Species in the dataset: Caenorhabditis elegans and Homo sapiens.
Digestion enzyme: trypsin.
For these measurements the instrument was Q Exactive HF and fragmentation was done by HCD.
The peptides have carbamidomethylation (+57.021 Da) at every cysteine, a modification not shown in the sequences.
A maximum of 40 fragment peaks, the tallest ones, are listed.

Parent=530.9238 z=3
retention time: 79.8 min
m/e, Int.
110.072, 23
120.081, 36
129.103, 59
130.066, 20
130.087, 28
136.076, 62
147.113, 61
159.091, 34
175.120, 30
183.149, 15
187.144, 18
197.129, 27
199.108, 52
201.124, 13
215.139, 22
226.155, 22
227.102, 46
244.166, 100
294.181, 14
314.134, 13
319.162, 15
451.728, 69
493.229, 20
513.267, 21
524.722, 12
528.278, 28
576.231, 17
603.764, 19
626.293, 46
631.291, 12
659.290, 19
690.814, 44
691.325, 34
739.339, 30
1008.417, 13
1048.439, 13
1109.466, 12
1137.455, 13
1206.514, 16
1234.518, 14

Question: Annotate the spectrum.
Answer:
mz,ion
147.11,y1
244.17,y2
451.73,y7++
626.29,y10++
690.81,y11++
739.34,y12++
493.23,y12+++
129.10,y1-H2O
130.09,y1-NH3
226.16,y2-H2O
183.15,a2
314.13,int(PES)
576.23,int(PESFD)
120.08,Imm-F
159.09,Imm-W

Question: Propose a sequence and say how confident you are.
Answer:
#1 IPESFDSRDNWPK 99%